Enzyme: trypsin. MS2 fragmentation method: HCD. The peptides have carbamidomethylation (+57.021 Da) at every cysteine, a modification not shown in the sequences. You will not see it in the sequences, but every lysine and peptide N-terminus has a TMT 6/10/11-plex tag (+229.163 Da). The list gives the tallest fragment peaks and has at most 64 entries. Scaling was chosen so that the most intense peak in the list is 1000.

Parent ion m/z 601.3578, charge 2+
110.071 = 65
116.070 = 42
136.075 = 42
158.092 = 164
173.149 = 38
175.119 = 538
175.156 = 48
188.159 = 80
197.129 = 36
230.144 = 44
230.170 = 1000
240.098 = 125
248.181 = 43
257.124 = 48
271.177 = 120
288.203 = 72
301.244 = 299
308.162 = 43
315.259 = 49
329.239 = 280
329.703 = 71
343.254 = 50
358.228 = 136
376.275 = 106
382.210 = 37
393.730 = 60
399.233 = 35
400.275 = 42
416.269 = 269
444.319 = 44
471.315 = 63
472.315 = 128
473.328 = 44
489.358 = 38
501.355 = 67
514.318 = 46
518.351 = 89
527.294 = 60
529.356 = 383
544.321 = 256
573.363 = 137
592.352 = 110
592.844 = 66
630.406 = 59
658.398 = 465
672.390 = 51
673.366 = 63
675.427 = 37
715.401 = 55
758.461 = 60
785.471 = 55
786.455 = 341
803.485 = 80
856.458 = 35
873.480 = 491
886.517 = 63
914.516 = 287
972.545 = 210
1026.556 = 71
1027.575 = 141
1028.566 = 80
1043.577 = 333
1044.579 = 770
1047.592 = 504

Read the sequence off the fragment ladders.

Precursor (2+) at m/z 601.3578: neutral mass 1200.701 Da.

y ladder (C-terminus first), start = water + proton (19.018):
y1 175.119: +156.101 = R
y2 288.203: +113.084 = L/I
y4 544.321: +256.118 = tentatively Q + Q
y5 673.366: +129.045 = E
y7 873.480: +200.114 = perhaps L/I + S, or T + V (order unknown)
Final y -> MH+: 328.23 = V with the terminal +229.16

b-ion ladder, read starting at the N-terminus, from a single proton (1.007):
b1 329.239: +328.232 = V with the terminal +229.16
b2 416.269: +87.030 = S
b3 529.356: +113.087 = L/I
b4 658.398: +129.042 = E
b5 786.455: +128.057 = Q
b6 914.516: +128.061 = Q
From the last b ion up to MH+ less water: 269.18 = perhaps L/I + R (order unknown)

For the matched peptide, VSLEQQLR, the calculated mass is 1200.703 Da. Caveat: nothing in these steps tells L from I.

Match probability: 99%
Assignments: intact tag = 230.170; y1 = 175.119; y7 = 873.480; b4 = 658.398; b3 = 529.356; b5 = 786.455; a1 = 301.244; b6 = 914.516; b1 = 329.239; b2 = 416.269; y4 = 544.321; y1-NH3 = 158.092; y2-NH3 = 271.177; prec-H2O^2 = 592.352; y2 = 288.203; prec-NH3^2 = 592.844; a6 = 886.517; y5 = 673.366; a5 = 758.461; y4-NH3 = 527.294; y6^2 = 393.730; a4 = 630.406; QQ internal = 257.124; y7-NH3 = 856.458; y3-NH3 = 399.233